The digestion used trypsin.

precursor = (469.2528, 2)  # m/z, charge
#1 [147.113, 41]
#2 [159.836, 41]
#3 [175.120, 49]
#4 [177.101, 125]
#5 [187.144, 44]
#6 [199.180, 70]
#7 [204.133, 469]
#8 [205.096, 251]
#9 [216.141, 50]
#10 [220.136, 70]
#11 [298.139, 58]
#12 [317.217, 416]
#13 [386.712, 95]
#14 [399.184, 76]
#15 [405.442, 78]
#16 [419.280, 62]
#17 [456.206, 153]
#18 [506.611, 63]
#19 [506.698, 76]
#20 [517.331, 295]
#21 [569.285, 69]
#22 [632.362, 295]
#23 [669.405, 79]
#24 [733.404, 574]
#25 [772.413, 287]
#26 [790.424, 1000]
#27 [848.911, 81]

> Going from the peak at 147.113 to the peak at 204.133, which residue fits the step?
The observed gap, 57.020, agrees with the residue mass of glycine (G), 57.021.

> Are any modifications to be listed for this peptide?
Modifications to report: none.

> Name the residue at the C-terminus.
Lysine, written K.

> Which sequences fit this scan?
FGTDSIIGK
Posterior probability: 0.99
Other possibilities: none in contention

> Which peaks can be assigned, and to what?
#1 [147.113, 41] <y1+>
#2 [159.836, 41] <n/a>
#3 [175.120, 49] <n/a>
#4 [177.101, 125] <a2+>
#5 [187.144, 44] <n/a>
#6 [199.180, 70] <n/a>
#7 [204.133, 469] <y2+>
#8 [205.096, 251] <b2+>
#9 [216.141, 50] <n/a>
#10 [220.136, 70] <n/a>
#11 [298.139, 58] <n/a>
#12 [317.217, 416] <y3+>
#13 [386.712, 95] <y8-H2O++>
#14 [399.184, 76] <n/a>
#15 [405.442, 78] <n/a>
#16 [419.280, 62] <n/a>
#17 [456.206, 153] <n/a>
#18 [506.611, 63] <n/a>
#19 [506.698, 76] <n/a>
#20 [517.331, 295] <y5+>
#21 [569.285, 69] <n/a>
#22 [632.362, 295] <y6+>
#23 [669.405, 79] <n/a>
#24 [733.404, 574] <y7+>
#25 [772.413, 287] <y8-H2O+>
#26 [790.424, 1000] <y8+>
#27 [848.911, 81] <n/a>

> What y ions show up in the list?
y1, y2, y3, y5, y6, y7 and y8.

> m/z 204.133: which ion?
The ion at m/z 204.133 is y2+, corresponding to the last 2 residues (GK), charge 1+.